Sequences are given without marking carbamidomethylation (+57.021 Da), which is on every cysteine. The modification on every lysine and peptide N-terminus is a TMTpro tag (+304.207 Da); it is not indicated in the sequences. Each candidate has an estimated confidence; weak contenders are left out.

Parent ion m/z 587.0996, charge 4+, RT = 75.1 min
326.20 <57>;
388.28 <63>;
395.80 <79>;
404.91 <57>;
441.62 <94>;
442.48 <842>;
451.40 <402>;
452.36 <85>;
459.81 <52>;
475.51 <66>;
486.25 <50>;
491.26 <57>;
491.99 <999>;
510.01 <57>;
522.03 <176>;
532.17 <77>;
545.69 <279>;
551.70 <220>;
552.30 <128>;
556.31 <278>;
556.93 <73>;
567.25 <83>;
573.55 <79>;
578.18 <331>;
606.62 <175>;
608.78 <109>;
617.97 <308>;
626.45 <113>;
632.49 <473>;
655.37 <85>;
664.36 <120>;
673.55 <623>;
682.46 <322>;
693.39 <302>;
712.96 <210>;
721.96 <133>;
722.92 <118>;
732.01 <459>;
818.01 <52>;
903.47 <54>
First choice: SLTSPLDDTEVKK
P(correct): 0.99
Next best: none in contention
Mods: only the fixed ones
Elemental formula: C85[13C]21H180N18[15N]6O33
Theoretical neutral mass: 2344.3671 Da
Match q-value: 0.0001
Protein match: Vesicle-associated membrane protein-associated protein B (Vapb, Q9QY76)
Residues: 156-168
Taxon: Mus musculus
Order not fixed by the main ion series: S1-T3, P5-L6
Identified fragments:
326.20 <57> unknown;
388.28 <63> unknown;
395.80 <79> unknown;
404.91 <57> unknown;
441.62 <94> unknown;
442.48 <842> y2(2+);
451.40 <402> y1;
452.36 <85> unknown;
459.81 <52> unknown;
475.51 <66> unknown;
486.25 <50> unknown;
491.26 <57> unknown;
491.99 <999> y3(2+);
510.01 <57> b7(2+);
522.03 <176> unknown;
532.17 <77> unknown;
545.69 <279> unknown;
551.70 <220> unknown;
552.30 <128> unknown;
556.31 <278> unknown;
556.93 <73> unknown;
567.25 <83> b8(2+);
573.55 <79> unknown;
578.18 <331> unknown;
606.62 <175> b3;
608.78 <109> unknown;
617.97 <308> b9(2+);
626.45 <113> unknown;
632.49 <473> unknown;
655.37 <85> unknown;
664.36 <120> y6(2+);
673.55 <623> b10-H2O(2+);
682.46 <322> b10(2+);
693.39 <302> b4;
712.96 <210> y7-H2O(2+);
721.96 <133> y7(2+);
722.92 <118> unknown;
732.01 <459> b11(2+);
818.01 <52> y9-H2O(2+);
903.47 <54> b6

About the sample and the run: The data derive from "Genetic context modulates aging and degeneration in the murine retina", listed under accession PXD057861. Taxonomy: Mus musculus. Experimental condition: material: retina; mixed conditions: nine mouse strains at 4, 12 and 18 months, both sexes, plus pooled carrier channel. Digestion of the proteins employed trypsin. Mass spectrometer Orbitrap Eclipse, fragmentation CID. Expect fragment mass errors of up to 0.5 m/z.